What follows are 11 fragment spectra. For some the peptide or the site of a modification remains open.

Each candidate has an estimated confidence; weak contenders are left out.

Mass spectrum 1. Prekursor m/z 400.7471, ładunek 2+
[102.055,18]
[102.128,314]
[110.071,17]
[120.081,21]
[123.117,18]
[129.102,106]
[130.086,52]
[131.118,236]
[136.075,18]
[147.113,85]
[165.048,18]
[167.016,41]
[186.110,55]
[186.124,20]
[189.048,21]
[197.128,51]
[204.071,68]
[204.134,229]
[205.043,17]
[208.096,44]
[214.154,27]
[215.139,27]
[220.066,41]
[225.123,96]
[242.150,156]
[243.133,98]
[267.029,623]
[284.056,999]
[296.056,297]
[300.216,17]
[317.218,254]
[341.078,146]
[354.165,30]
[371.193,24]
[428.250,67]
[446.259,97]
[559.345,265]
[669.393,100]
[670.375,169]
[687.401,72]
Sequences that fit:
  LQIELGK (toss-up)
  LQLELGK (toss-up)
These differ only by I and L, which have the same mass.
Neutral mass: 799.480 Da
Fragment annotation under the best match:
- y1 +K, 147.113
- y2 +G, 204.134
- y3 +L, 317.218
- y4 +E, 446.259
- y5 +I, 559.345
- y6 +Q, 687.401
- b2 +LQ, 242.150
- y1-H2O, 129.102
- y1-NH3, 130.086
- y2-H2O, 186.124
- y4-H2O, 428.250
- y6-H2O, 669.393
- y6-NH3, 670.375
- b2-NH3, 225.123
- a2, 214.154
- internal QIE, 371.193
- immonium E, 102.055

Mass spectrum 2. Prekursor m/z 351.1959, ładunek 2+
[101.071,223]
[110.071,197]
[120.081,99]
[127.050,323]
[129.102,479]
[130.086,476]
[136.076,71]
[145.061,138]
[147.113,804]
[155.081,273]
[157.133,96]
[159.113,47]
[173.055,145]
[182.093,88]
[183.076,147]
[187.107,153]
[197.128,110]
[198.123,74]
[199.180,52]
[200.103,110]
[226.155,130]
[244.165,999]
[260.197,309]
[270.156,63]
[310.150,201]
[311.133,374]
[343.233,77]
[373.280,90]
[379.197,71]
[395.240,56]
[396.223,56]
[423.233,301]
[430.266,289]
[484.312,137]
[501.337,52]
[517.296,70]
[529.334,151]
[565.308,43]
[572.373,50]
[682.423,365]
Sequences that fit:
  GDVSVPK (very likely)
Calculated mass: 700.3756 Da
Backbone bonds with an ion: 5 of 6
Neutral mass: 700.377 Da
Fragment annotation:
- y1 +K, 147.113
- y2 +P, 244.165
- y3 +V, 343.233
- y4 +S, 430.266
- y5 +V, 529.334
- b2 +GD, 173.055
- y1-H2O, 129.102
- y1-NH3, 130.086
- y2-H2O, 226.155
- a2, 145.061

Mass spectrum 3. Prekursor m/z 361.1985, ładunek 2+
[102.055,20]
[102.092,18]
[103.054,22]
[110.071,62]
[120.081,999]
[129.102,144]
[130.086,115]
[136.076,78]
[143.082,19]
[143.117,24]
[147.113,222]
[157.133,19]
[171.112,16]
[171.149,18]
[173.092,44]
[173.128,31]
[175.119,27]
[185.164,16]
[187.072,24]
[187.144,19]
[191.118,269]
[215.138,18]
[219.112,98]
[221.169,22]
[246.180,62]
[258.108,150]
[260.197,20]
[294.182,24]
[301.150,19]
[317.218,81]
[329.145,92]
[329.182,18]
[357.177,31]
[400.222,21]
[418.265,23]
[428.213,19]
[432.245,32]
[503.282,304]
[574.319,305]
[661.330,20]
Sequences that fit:
  FAADAVK (near certain)
Calculated mass: 720.3806 Da
Backbone bonds with an ion: 6 of 6
Neutral mass: 720.382 Da
Fragment annotation:
- y1 +K, 147.113
- y2 +V, 246.180
- y3 +A, 317.218
- y4 +D, 432.245
- y5 +A, 503.282
- y6 +A, 574.319
- b2 +FA, 219.112
- y1-H2O, 129.102
- y1-NH3, 130.086
- a2, 191.118
- internal AA, 143.082
- internal AV-CO, 143.117
- internal AV, 171.112
- internal AD, 187.072
- internal AAD, 258.108
- internal AADA, 329.145
- internal ADAV, 357.177
- immonium F, 120.081

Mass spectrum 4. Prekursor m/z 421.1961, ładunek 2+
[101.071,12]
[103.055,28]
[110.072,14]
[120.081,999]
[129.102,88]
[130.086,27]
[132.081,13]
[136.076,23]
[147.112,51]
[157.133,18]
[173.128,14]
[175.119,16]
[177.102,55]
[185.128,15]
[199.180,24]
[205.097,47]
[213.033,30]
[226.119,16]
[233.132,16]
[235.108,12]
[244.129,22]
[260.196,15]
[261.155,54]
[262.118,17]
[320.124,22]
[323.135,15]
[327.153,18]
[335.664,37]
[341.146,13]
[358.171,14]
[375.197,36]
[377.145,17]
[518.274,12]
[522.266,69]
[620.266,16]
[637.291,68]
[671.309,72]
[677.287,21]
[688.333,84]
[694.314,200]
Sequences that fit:
  FGDFNNK (near certain)
Calculated mass: 840.3766 Da
Backbone bonds with an ion: 6 of 6
Protein match: Calreticulin (calr, F1Q8W8)
Position in protein: 82-88
Neutral mass: 840.378 Da
Fragment annotation:
- y1 +K, 147.112
- y2 +N, 261.155
- y3 +N, 375.197
- y4 +F, 522.266
- y5 +D, 637.291
- y6 +G, 694.314
- b2 +FG, 205.097
- b3 +D, 320.124
- y1-H2O, 129.102
- y1-NH3, 130.086
- y2-NH3, 244.129
- y3-NH3, 358.171
- y5-NH3, 620.266
- y6-NH3, 677.287
- a2, 177.102
- internal FN, 262.118
- internal DFN, 377.145
- immonium F, 120.081

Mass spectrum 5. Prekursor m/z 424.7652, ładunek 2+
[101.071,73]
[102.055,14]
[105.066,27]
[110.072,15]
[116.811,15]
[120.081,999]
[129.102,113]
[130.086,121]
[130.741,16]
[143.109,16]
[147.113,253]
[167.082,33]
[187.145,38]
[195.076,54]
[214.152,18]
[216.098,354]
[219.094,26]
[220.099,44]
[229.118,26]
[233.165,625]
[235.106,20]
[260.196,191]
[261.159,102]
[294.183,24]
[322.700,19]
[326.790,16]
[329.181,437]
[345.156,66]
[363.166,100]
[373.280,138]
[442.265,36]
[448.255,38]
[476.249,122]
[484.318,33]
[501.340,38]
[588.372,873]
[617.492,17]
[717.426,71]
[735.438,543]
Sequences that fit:
  LFSQLIK (near certain)
Calculated mass: 847.5167 Da
Backbone bonds with an ion: 6 of 6
Protein match: Fructose-bisphosphate aldolase (aldoab, Q6P043)
Position in protein: 93-99
Neutral mass: 847.516 Da
Fragment annotation:
- y1 +K, 147.113
- y2 +I, 260.196
- y3 +L, 373.280
- y4 +Q, 501.340
- y5 +S, 588.372
- y6 +F, 735.438
- b2 +LF, 261.159
- b4 +SQ, 476.249
- y1-H2O, 129.102
- y1-NH3, 130.086
- y6-H2O, 717.426
- a2, 233.165
- a4, 448.255
- internal SQ, 216.098
- internal FS, 235.106
- internal SQL, 329.181
- internal FSQ-H2O, 345.156
- internal FSQ, 363.166
- internal SQLI, 442.265
- immonium Q, 101.071
- immonium F, 120.081

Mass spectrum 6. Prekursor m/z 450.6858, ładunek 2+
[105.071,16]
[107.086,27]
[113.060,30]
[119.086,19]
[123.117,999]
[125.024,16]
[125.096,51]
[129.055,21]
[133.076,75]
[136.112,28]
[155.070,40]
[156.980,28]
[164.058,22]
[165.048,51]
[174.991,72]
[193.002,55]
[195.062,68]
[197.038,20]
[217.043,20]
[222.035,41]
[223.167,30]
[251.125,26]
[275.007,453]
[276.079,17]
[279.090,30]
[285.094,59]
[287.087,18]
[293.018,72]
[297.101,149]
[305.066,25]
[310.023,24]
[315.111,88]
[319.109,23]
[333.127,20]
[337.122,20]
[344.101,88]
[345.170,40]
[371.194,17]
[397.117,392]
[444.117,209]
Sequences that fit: no confident match
Neutral mass: 899.357 Da

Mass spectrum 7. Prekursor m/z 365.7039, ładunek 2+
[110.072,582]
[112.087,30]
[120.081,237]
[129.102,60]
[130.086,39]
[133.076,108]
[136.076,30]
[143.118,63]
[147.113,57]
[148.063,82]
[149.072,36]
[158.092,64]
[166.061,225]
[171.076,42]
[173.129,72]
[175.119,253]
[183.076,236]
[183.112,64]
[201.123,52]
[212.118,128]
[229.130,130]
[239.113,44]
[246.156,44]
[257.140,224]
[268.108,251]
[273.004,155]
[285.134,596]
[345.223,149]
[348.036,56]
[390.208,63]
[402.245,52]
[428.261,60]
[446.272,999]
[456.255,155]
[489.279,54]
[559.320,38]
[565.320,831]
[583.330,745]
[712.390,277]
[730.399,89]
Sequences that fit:
  FHKGGGK (toss-up)
Neutral mass: 729.393 Da
Fragment annotation:
- y1 +K, 147.113
- y5, 446.272
- y6 +H, 583.330
- b2 +FH, 285.134
- y1-H2O, 129.102
- y1-NH3, 130.086
- a2, 257.140
- precursor, 730.399
- immonium H, 110.072
- immonium F, 120.081

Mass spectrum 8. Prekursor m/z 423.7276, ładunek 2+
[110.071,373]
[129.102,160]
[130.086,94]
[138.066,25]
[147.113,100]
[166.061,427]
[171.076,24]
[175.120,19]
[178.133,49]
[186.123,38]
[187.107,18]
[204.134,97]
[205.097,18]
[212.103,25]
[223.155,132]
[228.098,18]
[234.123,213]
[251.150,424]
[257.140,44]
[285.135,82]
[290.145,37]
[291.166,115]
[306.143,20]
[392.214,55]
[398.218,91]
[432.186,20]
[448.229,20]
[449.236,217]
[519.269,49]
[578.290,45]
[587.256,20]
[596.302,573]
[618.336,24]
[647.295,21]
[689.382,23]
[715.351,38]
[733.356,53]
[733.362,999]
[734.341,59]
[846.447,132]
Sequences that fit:
  IHFGTSGK (very likely)
Calculated mass: 845.4396 Da
Backbone bonds with an ion: 7 of 7
Neutral mass: 845.441 Da
Fragment annotation:
- y1 +K, 147.113
- y2 +G, 204.134
- y3 +S, 291.166
- y4 +T, 392.214
- y5 +G, 449.236
- y6 +F, 596.302
- y7 +H, 733.362
- b2 +IH, 251.150
- b3 +F, 398.218
- y1-H2O, 129.102
- y1-NH3, 130.086
- y2-H2O, 186.123
- y2-NH3, 187.107
- y6-H2O, 578.290
- y6-NH3 2+, 290.145
- y7-H2O, 715.351
- a2, 223.155
- precursor, 846.447
- internal FG, 205.097
- internal HF-CO, 257.140
- internal HF, 285.135
- internal FGT, 306.143
- immonium H, 110.071

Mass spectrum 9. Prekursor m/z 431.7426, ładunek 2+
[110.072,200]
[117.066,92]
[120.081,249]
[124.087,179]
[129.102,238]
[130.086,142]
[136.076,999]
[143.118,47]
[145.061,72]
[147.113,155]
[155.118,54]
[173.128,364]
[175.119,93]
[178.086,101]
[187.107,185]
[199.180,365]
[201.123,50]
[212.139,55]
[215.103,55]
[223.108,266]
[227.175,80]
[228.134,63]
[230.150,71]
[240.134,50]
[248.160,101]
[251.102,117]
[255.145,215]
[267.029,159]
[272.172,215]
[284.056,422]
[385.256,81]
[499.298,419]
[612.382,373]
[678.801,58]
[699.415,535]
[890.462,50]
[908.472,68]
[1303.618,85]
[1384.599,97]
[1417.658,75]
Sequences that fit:
  YSINIPR (very likely)
Calculated mass: 861.4709 Da
Backbone bonds with an ion: 6 of 6
Protein match: Aggrecan core protein isoform X1 (acana, A0AC58G0T4)
Position in protein: 617-623
Neutral mass: 861.471 Da
Fragment annotation:
- y1 +R, 175.119
- y2 +P, 272.172
- y3 +I, 385.256
- y4 +N, 499.298
- y5 +I, 612.382
- y6 +S, 699.415
- b2 +YS, 251.102
- y2-NH3, 255.145
- a2, 223.108
- internal SI-CO, 173.128
- internal SI, 201.123
- internal IN, 228.134
- immonium Y, 136.076

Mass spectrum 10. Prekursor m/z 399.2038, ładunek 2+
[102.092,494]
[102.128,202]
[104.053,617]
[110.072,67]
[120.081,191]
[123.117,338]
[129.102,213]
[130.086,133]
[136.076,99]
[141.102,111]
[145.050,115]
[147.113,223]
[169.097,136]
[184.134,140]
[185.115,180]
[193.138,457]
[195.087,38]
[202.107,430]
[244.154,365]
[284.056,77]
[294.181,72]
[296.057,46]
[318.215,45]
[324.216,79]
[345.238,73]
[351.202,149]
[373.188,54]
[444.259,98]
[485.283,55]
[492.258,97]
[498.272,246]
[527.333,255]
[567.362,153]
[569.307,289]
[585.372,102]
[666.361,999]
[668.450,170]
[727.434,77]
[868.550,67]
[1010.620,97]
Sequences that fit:
  MPAFGFK (near certain)
Calculated mass: 796.3942 Da
Backbone bonds with an ion: 6 of 6
Protein match: AHNAK nucleoprotein (ahnak, F1QZ50)
Position in protein: 5795-5801
Neutral mass: 796.393 Da
Fragment annotation:
- y1 +K, 147.113
- y2 +F, 294.181
- y3 +G, 351.202
- y4 +F, 498.272
- y5 +A, 569.307
- y6 +P, 666.361
- y1-H2O, 129.102
- y1-NH3, 130.086
- internal PAFG, 373.188
- immonium M, 104.053
- immonium F, 120.081

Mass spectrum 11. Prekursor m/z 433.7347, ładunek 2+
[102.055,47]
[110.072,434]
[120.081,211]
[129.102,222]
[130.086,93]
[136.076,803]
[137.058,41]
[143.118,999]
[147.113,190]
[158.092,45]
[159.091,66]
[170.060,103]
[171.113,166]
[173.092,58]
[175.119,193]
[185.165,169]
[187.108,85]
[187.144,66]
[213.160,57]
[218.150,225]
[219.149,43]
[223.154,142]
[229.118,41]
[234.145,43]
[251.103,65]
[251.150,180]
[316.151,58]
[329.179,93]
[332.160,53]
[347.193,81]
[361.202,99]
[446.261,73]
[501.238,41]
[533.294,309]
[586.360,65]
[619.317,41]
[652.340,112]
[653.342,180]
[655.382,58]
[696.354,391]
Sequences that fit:
  GLYSVEAK (very likely)
Calculated mass: 865.4545 Da
Backbone bonds with an ion: 6 of 7
Protein match: Titin isoform X1 (ttn.1, A0AC58GHJ4)
Position in protein: 22369-22376
Neutral mass: 865.455 Da
Fragment annotation:
- y1 +K, 147.113
- y2 +A, 218.150
- y3 +E, 347.193
- y4 +V, 446.261
- y5 +S, 533.294
- y6 +Y, 696.354
- b2 +GL, 171.113
- y1-H2O, 129.102
- y1-NH3, 130.086
- y3-H2O, 329.179
- a2, 143.118
- internal SV, 187.108
- internal VE, 229.118
- internal YS, 251.103
- internal SVE, 316.151
- immonium E, 102.055
- immonium Y, 136.076

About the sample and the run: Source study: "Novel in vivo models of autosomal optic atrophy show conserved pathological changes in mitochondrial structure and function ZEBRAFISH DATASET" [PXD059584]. The sample was taken from Danio rerio. Sample conditions: material: larval heads. Enzyme: trypsin. Source instrument: Q Exactive. Peaks come from MaxQuant's processed lists, in which most multiply charged fragments are given as 1+.